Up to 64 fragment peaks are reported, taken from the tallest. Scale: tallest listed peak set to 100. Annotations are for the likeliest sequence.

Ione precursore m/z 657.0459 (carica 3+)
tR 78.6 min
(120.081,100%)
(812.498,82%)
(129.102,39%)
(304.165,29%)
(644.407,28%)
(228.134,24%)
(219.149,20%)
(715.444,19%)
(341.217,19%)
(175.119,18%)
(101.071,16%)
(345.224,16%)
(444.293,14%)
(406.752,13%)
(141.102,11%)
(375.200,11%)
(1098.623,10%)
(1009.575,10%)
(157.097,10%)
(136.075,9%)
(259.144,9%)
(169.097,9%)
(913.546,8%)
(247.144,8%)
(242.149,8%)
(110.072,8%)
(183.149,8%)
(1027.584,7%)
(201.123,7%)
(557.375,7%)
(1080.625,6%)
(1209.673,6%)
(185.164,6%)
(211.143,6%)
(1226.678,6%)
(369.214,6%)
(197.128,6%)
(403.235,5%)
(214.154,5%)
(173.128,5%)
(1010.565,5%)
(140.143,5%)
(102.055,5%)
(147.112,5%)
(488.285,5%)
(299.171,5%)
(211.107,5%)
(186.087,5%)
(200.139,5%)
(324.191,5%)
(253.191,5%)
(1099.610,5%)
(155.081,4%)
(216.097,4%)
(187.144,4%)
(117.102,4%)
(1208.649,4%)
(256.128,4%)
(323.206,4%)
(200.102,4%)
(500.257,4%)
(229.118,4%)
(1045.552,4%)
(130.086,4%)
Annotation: 175.119 (y1 +R), 345.224 (y3 +GL), 444.293 (y4 +V), 557.375 (y5 +L), 644.407 (y6 +S), 715.444 (y7 +A), 812.498 (y8 +P), 406.752 (y8^2), 913.546 (y9 +T), 1027.584 (y10 +N), 1098.623 (y11 +A), 1226.678 (y12 +Q), 157.097 (b2 +GV), 304.165 (b3 +F), 403.235 (b4 +V), 1009.575 (y10-H2O), 1010.565 (y10-NH3), 129.102 (a2), 141.102 (int(PA-CO)), 169.097 (int(PA)), 173.128 (int(SL-CO)), 186.087 (int(AN)), 200.102 (int(QA)), 200.139 (int(VQ-CO)), 201.123 (int(SL)), 214.154 (int(QL-CO)), 216.097 (int(NT)), 219.149 (int(VF-CO)), 228.134 (int(VQ)), 242.149 (int(QL)), 247.144 (int(VF)), 256.128 (int(PAS)), 299.171 (int(VQA)), 341.217 (int(VQL)), 369.214 (int(PASL)), 375.200 (int(FVQ)), 488.285 (int(FVQL)), 101.071 (immonium Q), 120.081 (immonium F)
Candidates, best first:
  GVFVQLVQANTPASLVGLR (confident, 99%)
Formula: C89H149N25O25
Calculated mass: 1968.1156 Da
Matched intensity: 82%
Backbone bonds with an ion: 14 of 18
Precursor neutral mass: 1968.116 Da
Order not shown by the fragments: G1-V2, Q5-V7, G17-L18

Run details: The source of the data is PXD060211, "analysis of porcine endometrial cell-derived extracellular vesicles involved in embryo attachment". The sample analysed here came from Sus scrofa domesticus. Recorded for this sample: strain: primary endometrial cells; material: extracellular vesicles from cell culture medium; medium: DMEM without fetal bovine serum. The digest was prepared with trypsin. The spectra were recorded on Q Exactive.